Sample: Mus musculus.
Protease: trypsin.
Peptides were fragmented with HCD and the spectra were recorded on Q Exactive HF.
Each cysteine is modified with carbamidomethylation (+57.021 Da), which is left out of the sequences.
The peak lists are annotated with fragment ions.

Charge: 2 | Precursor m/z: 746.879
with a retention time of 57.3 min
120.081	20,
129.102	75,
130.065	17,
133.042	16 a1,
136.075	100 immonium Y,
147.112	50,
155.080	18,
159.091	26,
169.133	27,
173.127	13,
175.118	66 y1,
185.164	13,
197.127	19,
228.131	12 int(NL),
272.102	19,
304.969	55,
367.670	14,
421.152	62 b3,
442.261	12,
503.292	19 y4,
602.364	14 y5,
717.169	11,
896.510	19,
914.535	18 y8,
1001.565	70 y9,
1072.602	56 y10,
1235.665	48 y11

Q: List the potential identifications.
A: CPYASAQLVNLTR (99%)

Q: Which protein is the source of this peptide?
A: Zinc finger protein 513 (Znf513, Q6PD29), residues 183 to 195.

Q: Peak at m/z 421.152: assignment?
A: At m/z 421.152 the ion is b3, which denotes the first 3 residues (CPY), charge 1+.

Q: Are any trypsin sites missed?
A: Zero missed sites.

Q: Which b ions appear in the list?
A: b3.